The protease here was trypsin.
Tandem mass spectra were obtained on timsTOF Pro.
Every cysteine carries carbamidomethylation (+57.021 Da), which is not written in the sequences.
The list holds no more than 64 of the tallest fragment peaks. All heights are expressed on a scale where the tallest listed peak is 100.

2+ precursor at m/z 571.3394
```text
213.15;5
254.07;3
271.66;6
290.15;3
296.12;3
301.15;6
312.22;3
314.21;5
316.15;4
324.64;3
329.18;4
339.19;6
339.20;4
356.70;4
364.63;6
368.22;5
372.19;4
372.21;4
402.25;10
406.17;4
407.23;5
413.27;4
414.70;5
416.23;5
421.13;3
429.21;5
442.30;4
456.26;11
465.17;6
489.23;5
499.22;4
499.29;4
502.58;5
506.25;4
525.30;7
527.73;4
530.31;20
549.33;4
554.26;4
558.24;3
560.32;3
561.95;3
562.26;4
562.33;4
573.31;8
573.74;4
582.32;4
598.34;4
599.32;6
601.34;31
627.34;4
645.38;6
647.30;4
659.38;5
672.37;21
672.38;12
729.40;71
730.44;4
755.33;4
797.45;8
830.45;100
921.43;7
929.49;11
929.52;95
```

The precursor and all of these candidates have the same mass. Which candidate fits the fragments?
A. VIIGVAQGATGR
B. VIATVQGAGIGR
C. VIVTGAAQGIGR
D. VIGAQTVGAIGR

C, VIVTGAAQGIGR.

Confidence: near certain
Assignments: 830.45 [y9], 929.52 [y10], 729.40 [y8], 601.34 [y6], 530.31 [y5], 672.38 [y7], 456.26 [y10-H2O++], 402.25 [y4], 797.45 [b9], 301.15 [internal TGAA], 413.27 [b4], 562.33 [prec-H2O++], 312.22 [b3]